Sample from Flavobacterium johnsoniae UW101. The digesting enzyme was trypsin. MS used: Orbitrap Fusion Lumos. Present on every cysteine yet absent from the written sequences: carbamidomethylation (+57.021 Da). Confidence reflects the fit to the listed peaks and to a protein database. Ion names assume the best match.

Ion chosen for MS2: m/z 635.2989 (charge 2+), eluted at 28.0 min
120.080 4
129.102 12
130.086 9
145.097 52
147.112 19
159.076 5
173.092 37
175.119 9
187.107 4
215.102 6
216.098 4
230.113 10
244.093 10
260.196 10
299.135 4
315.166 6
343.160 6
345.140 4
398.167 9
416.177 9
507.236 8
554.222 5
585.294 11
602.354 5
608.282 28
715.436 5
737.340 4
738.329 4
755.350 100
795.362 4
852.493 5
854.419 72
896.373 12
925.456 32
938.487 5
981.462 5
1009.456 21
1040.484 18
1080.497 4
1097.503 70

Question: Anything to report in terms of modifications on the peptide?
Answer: Yes. The peptide carries the following: deamidation on N4.

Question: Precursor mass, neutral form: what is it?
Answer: The calculation (m/z − 1.00728) × 2 returns 1268.583 Da.

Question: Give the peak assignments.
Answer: 175.119 (y1) | 507.236 (y4) | 608.282 (y5) | 755.350 (y6) | 854.419 (y7) | 925.456 (y8) | 1040.484 (y9) | 1097.503 (y10) | 173.092 (b2) | 230.113 (b3) | 345.140 (b4) | 416.177 (b5) | 737.340 (y6-H2O) | 738.329 (y6-NH3) | 398.167 (b5-H2O) | 145.097 (a2) | 216.098 (internal-TN) | 244.093 (internal-AGN(deam)) | 343.160 (internal-GN(deam)AV) | 120.080 (imm F)

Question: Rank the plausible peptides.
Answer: TAGN(deam)AVFTNSMR
Confidence in the match: secure
Also possible: n/a

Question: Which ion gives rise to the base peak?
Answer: For m/z 755.350, the assignment is y6: the last 6 residues (FTNSMR), charge 1+.

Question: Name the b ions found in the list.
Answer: b2, b3, b4 and b5.

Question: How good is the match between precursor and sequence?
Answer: Since the calculated m/z is 635.2982, the error works out to +1.0 ppm.